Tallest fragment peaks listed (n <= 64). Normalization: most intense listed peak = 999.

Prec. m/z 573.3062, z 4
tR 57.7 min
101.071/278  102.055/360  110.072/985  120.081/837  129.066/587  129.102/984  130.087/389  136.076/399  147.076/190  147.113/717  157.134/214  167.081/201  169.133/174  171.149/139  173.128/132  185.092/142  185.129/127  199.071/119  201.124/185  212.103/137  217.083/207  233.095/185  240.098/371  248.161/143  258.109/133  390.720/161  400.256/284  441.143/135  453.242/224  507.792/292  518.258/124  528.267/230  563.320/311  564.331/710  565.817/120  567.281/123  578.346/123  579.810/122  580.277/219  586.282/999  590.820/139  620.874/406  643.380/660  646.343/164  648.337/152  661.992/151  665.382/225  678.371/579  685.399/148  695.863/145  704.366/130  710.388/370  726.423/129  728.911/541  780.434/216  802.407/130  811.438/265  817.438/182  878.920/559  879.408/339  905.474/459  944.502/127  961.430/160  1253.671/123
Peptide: EQPVRGPAFQSDVVHPASLQK
How sure: probable
Monoisotopic mass: 2289.1866 Da
Intensity explained: 38%
From protein: Autophagy-related protein 2 homolog B (Atg2b, Q80XK6)
Observed mass: 2289.196 Da
Identified fragments: y(1) = 147.113 | y(6) = 643.380 | y(7) = 780.434 | y(7)++ = 390.720 | y(11)++ = 590.820 | y(19)+++ = 678.371 | b(2) = 258.109 | y(1)-H2O = 129.102 | y(1)-NH3 = 130.087 | y(12)-NH3++ = 646.343 | b(2)-H2O = 240.098 | b(8)-H2O = 817.438 | a(1) = 102.055 | immonium Q = 101.071 | immonium H = 110.072 | immonium F = 120.081
Probably mixed in: HSGRQLTLQHHMGSADLNATFYGPVK, 5+, precursor 573.89. Ions: y(4) = 400.256 | y(5) = 563.320 | y(6) = 710.388 | y(7) = 811.438

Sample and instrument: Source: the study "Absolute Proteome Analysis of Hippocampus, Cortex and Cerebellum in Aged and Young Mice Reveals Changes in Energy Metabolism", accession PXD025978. The biological material was derived from Mus musculus. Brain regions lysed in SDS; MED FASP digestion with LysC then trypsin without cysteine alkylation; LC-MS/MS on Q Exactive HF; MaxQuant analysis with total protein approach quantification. Conditions of this sample: strain: C57BL/10J; extract: SDS lysate, MED FASP LysC and trypsin digest. Proteins were digested with trypsin. Spectra were acquired by HCD fragmentation; the instrument was Q Exactive HF.